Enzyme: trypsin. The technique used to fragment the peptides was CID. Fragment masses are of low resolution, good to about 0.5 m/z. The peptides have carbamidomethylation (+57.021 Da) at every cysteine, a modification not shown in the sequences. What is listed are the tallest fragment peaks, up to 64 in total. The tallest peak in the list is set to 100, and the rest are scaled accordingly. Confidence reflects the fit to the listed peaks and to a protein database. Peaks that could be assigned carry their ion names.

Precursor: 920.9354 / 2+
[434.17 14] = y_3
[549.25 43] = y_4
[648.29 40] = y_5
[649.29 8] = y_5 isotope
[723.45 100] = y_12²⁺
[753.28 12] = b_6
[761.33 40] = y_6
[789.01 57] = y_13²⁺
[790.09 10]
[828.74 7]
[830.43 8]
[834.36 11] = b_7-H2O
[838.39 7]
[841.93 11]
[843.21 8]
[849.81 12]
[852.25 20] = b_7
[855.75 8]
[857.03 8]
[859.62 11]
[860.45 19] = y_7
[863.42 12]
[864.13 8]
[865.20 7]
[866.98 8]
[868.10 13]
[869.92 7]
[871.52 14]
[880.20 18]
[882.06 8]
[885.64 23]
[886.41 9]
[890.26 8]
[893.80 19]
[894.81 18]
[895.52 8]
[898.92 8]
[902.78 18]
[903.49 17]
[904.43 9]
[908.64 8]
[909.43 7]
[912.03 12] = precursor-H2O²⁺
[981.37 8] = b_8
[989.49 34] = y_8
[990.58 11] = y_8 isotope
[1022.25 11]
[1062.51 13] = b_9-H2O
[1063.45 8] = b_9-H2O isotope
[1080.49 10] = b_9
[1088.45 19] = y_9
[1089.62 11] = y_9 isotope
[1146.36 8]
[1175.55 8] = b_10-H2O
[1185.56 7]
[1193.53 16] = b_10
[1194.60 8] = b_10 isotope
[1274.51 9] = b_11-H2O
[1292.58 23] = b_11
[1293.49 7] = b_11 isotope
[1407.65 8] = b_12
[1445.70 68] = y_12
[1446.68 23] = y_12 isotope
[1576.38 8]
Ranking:
1. TYMPEMVEVLVDCVR - 0.99
Chemical formula: C79H129N19O25S3 | Calculated monoisotopic mass: 1839.8569 Da | Precursor error: -0.4 ppm | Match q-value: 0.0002 | Observed mass: 1839.856 Da